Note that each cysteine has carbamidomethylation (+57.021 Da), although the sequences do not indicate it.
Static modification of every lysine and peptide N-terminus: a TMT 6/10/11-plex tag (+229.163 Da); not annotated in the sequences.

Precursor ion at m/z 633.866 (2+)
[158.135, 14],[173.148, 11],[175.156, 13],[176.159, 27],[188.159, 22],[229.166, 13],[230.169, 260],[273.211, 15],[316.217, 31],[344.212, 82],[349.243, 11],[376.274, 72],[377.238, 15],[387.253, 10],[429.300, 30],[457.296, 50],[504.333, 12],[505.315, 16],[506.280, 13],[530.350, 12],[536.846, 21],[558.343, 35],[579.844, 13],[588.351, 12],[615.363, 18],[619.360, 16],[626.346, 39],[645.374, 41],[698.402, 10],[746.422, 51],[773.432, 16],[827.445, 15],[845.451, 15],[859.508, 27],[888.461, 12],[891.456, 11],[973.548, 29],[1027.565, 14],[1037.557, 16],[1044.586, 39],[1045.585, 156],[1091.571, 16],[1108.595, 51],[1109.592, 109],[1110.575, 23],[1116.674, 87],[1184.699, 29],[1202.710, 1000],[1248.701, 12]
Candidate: NLTGM[+15.9949]EK (strong)
Formula: C48[13C]8H97N11[15N]2O17S
Theoretical neutral mass: 1265.7055 Da
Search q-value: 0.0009
Order not shown by the fragments: none
Ion assignments:
intact tag: 230.169
b1: 344.212
y1: 376.274
y5-CH4SO: 746.422
b2: 457.296
y4-CH4SO: 645.374
b3: 558.343
a1: 316.217
a2: 429.300
y6-CH4SO: 859.508
b4: 615.363
y2: 505.315
b6-CH4SO: 827.445
y3-CH4SO: 588.351
a3: 530.350
b5-CH4SO: 698.402

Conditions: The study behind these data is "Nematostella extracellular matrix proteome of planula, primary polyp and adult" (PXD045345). Species sampled: Nematostella vectensis. Sample details: material: decellularized mesoglea (extracellular matrix). The protease used was trypsin. Mass spectrometer used: Q Exactive.